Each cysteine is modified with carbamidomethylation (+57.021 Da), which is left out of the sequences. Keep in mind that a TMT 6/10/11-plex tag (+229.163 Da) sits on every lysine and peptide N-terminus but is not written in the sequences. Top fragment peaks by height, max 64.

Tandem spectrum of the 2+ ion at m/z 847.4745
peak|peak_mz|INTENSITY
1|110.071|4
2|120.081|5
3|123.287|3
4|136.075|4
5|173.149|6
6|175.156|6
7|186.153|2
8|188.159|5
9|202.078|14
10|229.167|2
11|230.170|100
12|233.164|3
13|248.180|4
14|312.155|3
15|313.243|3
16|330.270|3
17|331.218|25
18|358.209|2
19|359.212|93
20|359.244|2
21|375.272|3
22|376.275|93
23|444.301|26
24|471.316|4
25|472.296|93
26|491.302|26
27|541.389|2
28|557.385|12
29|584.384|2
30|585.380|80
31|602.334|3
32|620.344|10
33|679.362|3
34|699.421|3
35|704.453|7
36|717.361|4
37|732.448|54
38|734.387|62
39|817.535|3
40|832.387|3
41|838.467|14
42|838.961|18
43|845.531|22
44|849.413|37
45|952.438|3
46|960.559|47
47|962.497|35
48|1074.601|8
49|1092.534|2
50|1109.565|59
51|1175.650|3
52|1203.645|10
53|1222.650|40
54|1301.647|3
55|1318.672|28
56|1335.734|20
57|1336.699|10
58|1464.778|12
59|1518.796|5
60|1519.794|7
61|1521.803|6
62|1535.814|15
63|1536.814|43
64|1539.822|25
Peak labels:
  376.275 y1
  491.302 y2
  620.344 y3
  734.387 y4
  849.413 y5
  962.497 y6
  1109.565 y7
  1222.650 y8
  1335.734 y9
  359.212 b1
  472.296 b2
  585.380 b3
  732.448 b4
  845.531 b5
  960.559 b6
  1074.601 b7
  1203.645 b8
  1318.672 b9
  602.334 y3-H2O
  717.361 y4-NH3
  832.387 y5-NH3
  1092.534 y7-NH3
  1301.647 b9-NH3
  331.218 a1
  444.301 a2
  557.385 a3
  704.453 a4
  817.535 a5
  1175.650 a8
  838.467 prec-H2O++
  838.961 prec-NH3++
  120.081 imm. F
  230.170 cleaved tag
Peptide matches: {"EIIFLDNEDK": "99%"}
Modifications: only the fixed ones | Chemical formula: C71[13C]8H126N14[15N]2O24 | Calculated mass: 1692.9340 Da | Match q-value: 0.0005 | Stretches of unproven order: none

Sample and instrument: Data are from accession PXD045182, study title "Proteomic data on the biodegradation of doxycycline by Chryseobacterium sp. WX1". The sample under study is from Chryseobacterium sp. P567. Sample conditions: strain: WX1; material: cells; time: 24 h; medium: doxycycline degradation medium. Protein digestion was performed with trypsin. The peptide ions were fragmented by HCD; the mass spectrometer was Orbitrap Exploris 480.